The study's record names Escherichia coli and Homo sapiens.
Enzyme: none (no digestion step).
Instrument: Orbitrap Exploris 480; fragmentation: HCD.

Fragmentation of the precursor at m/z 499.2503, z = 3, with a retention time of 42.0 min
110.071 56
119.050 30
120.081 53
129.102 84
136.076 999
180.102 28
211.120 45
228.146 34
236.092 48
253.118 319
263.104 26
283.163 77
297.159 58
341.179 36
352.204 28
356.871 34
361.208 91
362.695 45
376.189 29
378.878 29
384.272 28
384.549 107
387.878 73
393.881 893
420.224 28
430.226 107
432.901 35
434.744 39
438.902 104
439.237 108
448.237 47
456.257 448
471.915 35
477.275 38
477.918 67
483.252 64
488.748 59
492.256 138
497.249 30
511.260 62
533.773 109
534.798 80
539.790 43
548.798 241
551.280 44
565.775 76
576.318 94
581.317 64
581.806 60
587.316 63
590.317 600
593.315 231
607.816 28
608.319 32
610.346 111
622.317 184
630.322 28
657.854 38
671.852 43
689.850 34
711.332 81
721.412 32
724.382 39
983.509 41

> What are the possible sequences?
#1 ARLDHKFDLM[+15.9949]YA [99%]

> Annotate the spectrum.
* 110.071 = Imm-H
* 120.081 = Imm-F
* 136.076 = Imm-Y
* 211.120 = b2-NH3+
* 228.146 = b2+
* 253.118 = y2+
* 263.104 = internal-FD
* 297.159 = b5++
* 352.204 = b6-H2O++
* 361.208 = b6++
* 376.189 = internal-FDL
* 434.744 = b7++
* 456.257 = b4+
* 477.918 = precursor-CH4SO+++
* 483.252 = b8-H2O++
* 492.256 = b8++
* 539.790 = b9-H2O++
* 548.798 = b9++
* 593.315 = b5+
* 622.317 = b10++
* 711.332 = y6-CH4SO+
* 721.412 = b6+
* 983.509 = b8+

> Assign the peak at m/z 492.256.
The ion at m/z 492.256 is b8++, corresponding to the first 8 residues (ARLDHKFD), charge 2+.

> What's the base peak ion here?
Ion: Imm-Y. m/z: 136.076. Corresponds to the immonium ion of tyrosine.